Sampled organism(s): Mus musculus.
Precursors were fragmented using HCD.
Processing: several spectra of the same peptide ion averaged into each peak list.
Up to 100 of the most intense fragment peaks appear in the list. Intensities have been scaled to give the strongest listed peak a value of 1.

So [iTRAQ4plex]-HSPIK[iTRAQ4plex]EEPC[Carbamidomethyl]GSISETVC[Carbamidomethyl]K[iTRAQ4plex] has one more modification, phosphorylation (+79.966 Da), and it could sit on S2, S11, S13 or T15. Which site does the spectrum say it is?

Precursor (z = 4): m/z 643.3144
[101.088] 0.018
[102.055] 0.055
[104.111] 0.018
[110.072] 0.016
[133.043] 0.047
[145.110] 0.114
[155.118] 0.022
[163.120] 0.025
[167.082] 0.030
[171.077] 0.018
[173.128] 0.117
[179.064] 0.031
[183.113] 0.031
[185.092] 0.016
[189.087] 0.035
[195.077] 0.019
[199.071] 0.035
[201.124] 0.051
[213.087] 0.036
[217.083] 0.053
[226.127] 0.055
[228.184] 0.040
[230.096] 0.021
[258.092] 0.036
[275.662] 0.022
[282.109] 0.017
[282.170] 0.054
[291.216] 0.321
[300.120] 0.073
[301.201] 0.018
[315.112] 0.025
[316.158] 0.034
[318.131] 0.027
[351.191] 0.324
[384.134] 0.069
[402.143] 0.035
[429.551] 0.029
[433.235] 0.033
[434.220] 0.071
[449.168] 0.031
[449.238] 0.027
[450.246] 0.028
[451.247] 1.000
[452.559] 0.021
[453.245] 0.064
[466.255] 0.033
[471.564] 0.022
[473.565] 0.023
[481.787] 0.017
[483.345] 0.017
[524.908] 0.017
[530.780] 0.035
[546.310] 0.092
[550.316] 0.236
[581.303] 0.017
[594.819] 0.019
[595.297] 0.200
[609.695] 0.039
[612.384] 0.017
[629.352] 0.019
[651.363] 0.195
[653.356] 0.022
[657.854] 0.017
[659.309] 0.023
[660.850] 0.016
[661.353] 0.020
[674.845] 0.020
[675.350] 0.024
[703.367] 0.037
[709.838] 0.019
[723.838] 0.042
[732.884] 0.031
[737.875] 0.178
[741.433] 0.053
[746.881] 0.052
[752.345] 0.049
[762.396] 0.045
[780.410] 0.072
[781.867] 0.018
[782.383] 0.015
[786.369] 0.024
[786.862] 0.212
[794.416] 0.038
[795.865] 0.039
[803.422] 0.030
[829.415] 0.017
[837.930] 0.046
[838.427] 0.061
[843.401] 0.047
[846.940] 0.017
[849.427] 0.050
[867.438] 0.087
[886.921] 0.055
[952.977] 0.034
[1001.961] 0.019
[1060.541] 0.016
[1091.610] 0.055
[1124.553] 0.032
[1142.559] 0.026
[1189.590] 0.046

The modification must be on S2, not on S11, to fit b7^2 at 595.297, b10^2 at 752.345 and b7 at 1189.590. Supporting ion data: b7^2 at 595.297, b10^2 at 752.345 and y6 at 867.438. Fit: S2, not S13. S2 fits b7^2 at 595.297, y4 at 651.363 and y6 at 867.438; the alternative, T15, fails to. Answer: S2 ([iTRAQ4plex]-HS[Phospho]PIK[iTRAQ4plex]EEPC[Carbamidomethyl]GSISETVC[Carbamidomethyl]K[iTRAQ4plex]).

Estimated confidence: secure
Peak annotations: 291.216 y1; 451.247 y2; 226.127 y2^2; 550.316 y3; 275.662 y3^2; 651.363 y4; 780.410 y5; 867.438 y6; 434.220 y6^2; 282.170 b1; 449.168 b2; 659.309 b4; 466.255 b5^2; 1060.541 b6; 530.780 b6^2; 1189.590 b7; 595.297 b7^2; 429.551 b8^3; 723.838 b9^2; 752.345 b10^2; 795.865 b11^2; 433.235 y2-H2O; 762.396 y5-H2O; 849.427 y6-H2O; 351.191 b2-H3PO4; 481.787 b6-H3PO4^2; 1091.610 b7-H3PO4; 546.310 b7-H3PO4^2; 674.845 b9-H3PO4^2; 703.367 b10-H3PO4^2; 746.881 b11-H3PO4^2; 786.862 b11-H2O^2; 803.422 b12-H3PO4^2; 843.401 b12-H2O^2; 846.940 b13-H3PO4^2; 886.921 b13-H2O^2; 1001.961 b15-H2O^2; 173.128 internal SI-CO; 183.113 internal SI-H2O; 189.087 internal SE-CO; 199.071 internal SE-H2O; 201.124 internal SI; 217.083 internal SE; 230.096 internal PC[Carbamidomethyl]-CO; 258.092 internal PC[Carbamidomethyl]; 300.120 internal SET-H2O; 315.112 internal PC[Carbamidomethyl]G; 318.131 internal SET; 402.143 internal PC[Carbamidomethyl]GS; 483.345 internal PIK[iTRAQ4plex]; 612.384 internal PIK[iTRAQ4plex]E; 741.433 internal PIK[iTRAQ4plex]EE; 102.055 immonium E; 110.072 immonium H; 133.043 immonium C(cam); 145.110 intact tag; 675.350 b9-H3PO4^2 isotope